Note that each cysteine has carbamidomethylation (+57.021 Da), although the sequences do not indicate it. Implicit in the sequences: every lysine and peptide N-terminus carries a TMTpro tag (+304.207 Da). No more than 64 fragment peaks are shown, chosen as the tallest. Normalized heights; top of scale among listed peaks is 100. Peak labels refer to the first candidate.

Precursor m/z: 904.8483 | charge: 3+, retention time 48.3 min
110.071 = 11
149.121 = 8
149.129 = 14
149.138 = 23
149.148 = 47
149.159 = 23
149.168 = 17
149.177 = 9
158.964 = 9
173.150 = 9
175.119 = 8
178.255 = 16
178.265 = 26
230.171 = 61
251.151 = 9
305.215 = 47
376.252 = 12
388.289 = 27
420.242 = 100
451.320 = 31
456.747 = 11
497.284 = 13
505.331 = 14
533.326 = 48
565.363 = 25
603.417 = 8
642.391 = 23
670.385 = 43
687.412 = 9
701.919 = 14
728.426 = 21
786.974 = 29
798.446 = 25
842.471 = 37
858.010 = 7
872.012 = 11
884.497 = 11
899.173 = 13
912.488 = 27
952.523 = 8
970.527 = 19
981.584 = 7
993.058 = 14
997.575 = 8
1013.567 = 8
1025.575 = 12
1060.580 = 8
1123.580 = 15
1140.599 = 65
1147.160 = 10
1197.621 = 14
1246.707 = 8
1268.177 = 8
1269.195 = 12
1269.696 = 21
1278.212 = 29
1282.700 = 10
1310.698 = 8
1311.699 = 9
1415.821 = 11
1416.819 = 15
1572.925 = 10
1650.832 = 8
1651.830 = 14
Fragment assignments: [(451.320, "y1 +K"), (565.363, "y2 +N"), (728.426, "y3 +Y"), (842.471, "y4 +N"), (970.527, "y5 +Q"), (701.919, "y6++ +K"), (1572.925, "y8 +GL"), (786.974, "y8++"), (1147.160, "y14++"), (420.242, "b1 +D"), (533.326, "b2 +L"), (670.385, "b3 +H"), (798.446, "b4 +Q"), (912.488, "b5 +N"), (456.747, "b5++"), (1025.575, "b6 +L"), (1140.599, "b7 +D"), (1197.621, "b8 +G"), (1310.698, "b9 +L"), (872.012, "b10++ +K"), (993.058, "b12++ +QN"), (1013.567, "y12-NH3++"), (1123.580, "b7-NH3"), (505.331, "a2"), (642.391, "a3"), (884.497, "a5"), (997.575, "a6"), (899.173, "precursor-NH3+++"), (251.151, "int. LH"), (603.417, "int. GLK"), (110.071, "imm H"), (305.215, "whole tag"), (1311.699, "b9 isotope")]
Proposed peptides:
1. DLHQNLDGLKQNYNK	99%
PTMs: only the fixed ones | Intensity explained: 60% | Backbone bonds with an ion: 14 of 14 | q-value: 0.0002 | From protein: Laminin subunit alpha-2 (Lama2, Q60675) | Measured neutral mass: 2711.523 Da

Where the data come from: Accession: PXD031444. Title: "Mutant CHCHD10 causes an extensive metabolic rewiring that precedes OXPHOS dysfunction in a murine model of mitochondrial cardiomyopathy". The sample was sourced from Mus musculus. Experimental condition: material: heart. Proteolysis: trypsin. Fragmentation was carried out by HCD, with Orbitrap Fusion Lumos as the instrument.